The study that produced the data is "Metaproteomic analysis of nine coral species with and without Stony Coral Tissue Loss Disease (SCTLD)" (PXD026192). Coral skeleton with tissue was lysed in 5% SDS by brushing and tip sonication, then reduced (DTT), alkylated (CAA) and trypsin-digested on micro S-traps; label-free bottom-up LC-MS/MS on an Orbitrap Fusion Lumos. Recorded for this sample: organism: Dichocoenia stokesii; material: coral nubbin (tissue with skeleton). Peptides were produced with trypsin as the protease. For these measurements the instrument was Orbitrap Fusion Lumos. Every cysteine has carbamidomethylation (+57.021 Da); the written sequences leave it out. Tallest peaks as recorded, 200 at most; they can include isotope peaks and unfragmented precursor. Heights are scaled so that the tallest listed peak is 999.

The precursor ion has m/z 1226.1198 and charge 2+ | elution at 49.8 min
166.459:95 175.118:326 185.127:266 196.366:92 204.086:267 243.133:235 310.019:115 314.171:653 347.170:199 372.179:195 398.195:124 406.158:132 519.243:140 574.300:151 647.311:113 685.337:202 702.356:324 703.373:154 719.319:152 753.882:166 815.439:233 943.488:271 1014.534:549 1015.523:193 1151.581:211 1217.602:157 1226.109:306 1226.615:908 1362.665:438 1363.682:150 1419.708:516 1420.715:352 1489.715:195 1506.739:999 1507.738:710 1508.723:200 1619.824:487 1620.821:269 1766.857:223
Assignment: LAELEEFISGPNHAQIQQVGDR (very high)
Modifications: none; Elemental formula: C106H167N31O36; Theoretical neutral mass: 2450.2190 Da; Precursor error: +2.5 ppm; Share of listed intensity explained: 76%; Bonds covered: 15 of 21; Order not shown by the fragments: L1-A2, L4-E6, P11-N12, Q18-V19, G20-D21
Labelled peaks: y1 175.12, b2 185.13, internal EL 243.13, b3 314.17, y3 347.17, internal ELE 372.18, internal EEF 406.16, internal LEEF 519.24, y5 574.30, b6 685.34, y6 702.36, y14²⁺ 753.88, y7 815.44, y8 943.49, y9 1014.53, y10 1151.58, p-NH3²⁺ 1217.60, p²⁺ 1226.11, y12 1362.67, y13 1419.71, y13 iso1 1420.72, y14-NH3 1489.72, y14 1506.74, y14 iso1 1507.74, y15 1619.82, y15 iso1 1620.82